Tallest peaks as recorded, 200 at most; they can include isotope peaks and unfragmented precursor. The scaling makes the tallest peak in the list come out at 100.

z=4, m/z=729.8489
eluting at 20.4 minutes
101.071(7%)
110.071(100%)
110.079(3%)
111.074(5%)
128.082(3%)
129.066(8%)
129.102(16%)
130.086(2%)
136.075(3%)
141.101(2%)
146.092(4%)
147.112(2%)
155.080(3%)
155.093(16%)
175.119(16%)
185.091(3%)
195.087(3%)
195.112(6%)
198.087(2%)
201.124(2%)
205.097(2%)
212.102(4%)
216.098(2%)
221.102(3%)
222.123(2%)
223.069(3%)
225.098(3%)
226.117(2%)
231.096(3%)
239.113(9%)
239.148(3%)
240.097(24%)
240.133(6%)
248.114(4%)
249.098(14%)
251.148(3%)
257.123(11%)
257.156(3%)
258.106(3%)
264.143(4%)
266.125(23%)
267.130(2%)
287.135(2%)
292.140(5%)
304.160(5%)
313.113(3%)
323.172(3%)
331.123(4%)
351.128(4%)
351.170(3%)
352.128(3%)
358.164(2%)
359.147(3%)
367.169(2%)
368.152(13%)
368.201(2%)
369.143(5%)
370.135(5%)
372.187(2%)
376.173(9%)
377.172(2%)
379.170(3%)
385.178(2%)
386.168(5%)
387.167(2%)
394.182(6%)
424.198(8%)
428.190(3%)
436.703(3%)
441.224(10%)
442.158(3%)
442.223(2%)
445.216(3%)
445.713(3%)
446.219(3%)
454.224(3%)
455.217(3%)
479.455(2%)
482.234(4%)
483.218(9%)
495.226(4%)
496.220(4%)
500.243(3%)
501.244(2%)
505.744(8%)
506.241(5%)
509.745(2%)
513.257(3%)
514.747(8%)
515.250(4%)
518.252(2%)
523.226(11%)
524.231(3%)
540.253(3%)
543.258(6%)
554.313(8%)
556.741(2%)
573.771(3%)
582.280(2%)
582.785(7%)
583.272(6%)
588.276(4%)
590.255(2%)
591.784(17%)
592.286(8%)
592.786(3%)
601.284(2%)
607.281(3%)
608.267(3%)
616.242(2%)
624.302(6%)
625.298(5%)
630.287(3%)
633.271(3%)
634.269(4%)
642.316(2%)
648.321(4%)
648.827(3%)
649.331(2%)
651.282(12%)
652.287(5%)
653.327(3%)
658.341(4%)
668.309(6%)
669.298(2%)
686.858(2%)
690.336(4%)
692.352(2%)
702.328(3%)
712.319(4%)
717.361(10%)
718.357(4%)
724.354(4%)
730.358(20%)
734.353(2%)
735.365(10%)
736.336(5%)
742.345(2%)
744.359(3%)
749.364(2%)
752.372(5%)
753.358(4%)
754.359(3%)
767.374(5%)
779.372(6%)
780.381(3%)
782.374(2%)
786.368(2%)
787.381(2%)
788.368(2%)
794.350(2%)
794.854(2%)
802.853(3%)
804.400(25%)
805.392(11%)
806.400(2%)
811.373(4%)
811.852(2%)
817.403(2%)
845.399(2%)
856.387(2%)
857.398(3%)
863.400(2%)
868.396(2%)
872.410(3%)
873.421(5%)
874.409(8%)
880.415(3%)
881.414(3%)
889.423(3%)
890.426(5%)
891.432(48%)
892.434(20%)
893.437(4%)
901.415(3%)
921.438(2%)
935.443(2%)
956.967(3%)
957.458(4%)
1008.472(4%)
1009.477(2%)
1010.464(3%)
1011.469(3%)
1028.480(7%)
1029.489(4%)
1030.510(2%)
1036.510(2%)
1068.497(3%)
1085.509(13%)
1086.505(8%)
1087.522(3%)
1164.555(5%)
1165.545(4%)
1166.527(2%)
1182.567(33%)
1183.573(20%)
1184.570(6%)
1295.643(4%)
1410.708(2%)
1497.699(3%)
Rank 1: HQQEQKQQQQQSDLPGHSSYLHER [99%]
PTMs: none
Chemical formula: C121H186N42O43
Theoretical neutral mass: 2915.3659 Da
Cleavages seen: 20 of 23
Observed mass: 2915.366 Da
Order taken from the database: H1-Q2, S12-D13
Peak assignments: 175.119 -> y1 +R; 304.160 -> y2 +E; 441.224 -> y3 +H; 554.313 -> y4 +L; 717.361 -> y5 +Y; 804.400 -> y6 +S; 891.432 -> y7 +S; 1028.480 -> y8 +H; 514.747 -> y8^2; 1085.509 -> y9 +G; 543.258 -> y9^2; 1182.567 -> y10 +P; 591.784 -> y10^2; 1295.643 -> y11 +L; 648.321 -> y11^2; 1497.699 -> y13 +SD; 749.364 -> y13^2; 266.125 -> b2 +HQ; 394.182 -> b3 +Q; 523.226 -> b4 +E; 651.282 -> b5 +Q; 779.372 -> b6 +K; 454.224 -> b7^2 +Q; 518.252 -> b8^2 +Q; 582.280 -> b9^2 +Q; 811.373 -> b13^2; 630.287 -> b16^3 +LPG; 788.368 -> b20^3; 287.135 -> y2-NH3; 424.198 -> y3-NH3; 787.381 -> y6-NH3; 873.421 -> y7-H2O; 874.409 -> y7-NH3; 1010.464 -> y8-H2O; 505.744 -> y8-H2O^2; 1068.497 -> y9-NH3; 1164.555 -> y10-H2O; 582.785 -> y10-H2O^2; 583.272 -> y10-NH3^2; 868.396 -> y15-H2O^2; 248.114 -> b2-H2O; 249.098 -> b2-NH3; 376.173 -> b3-H2O; 633.271 -> b5-H2O; 634.269 -> b5-NH3; 889.423 -> b7-H2O; 890.426 -> b7-NH3; 445.216 -> b7-H2O^2; 445.713 -> b7-NH3^2; 509.745 -> b8-NH3^2; 573.771 -> b9-NH3^2; 802.853 -> b13-NH3^2; 495.226 -> a4; 155.080 -> int PG; 195.087 -> int GH; 198.087 -> int QS-H2O; 216.098 -> int QS; 225.098 -> int HS; 240.097 -> int QE-H2O; 251.148 -> int LH; 257.123 -> int QQ; 258.106 -> int QE; 292.140 -> int PGH; 313.113 -> int QSD-H2O; 331.123 -> int QSD; 368.152 -> int QQE-H2O; 379.170 -> int PGHS; 386.168 -> int QQE; 501.244 -> int SYLH; 101.071 -> immonium Q; 110.071 -> immonium H; 136.075 -> immonium Y; 111.074 -> immonium H+i; 267.130 -> b2+i; 377.172 -> b3-H2O+i; 442.223 -> y3+i; 446.219 -> b7-NH3^2+i; 506.241 -> y8-H2O^2+i; 515.250 -> y8^2+i; 524.231 -> b4+i; 592.286 -> y10^2+i; 592.786 -> y10^2+2i; 648.827 -> y11^2+i; 649.331 -> y11^2+2i; 652.287 -> b5+i; 780.381 -> b6+i; 892.434 -> y7+i; 893.437 -> y7+2i; 1011.469 -> y8-H2O+i; 1029.489 -> y8+i; 1086.505 -> y9+i; 1183.573 -> y10+i; 1184.570 -> y10+2i

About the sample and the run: Sample conditions: run type: standard. Spectra were acquired by HCD fragmentation. The sample consists of synthetic peptides.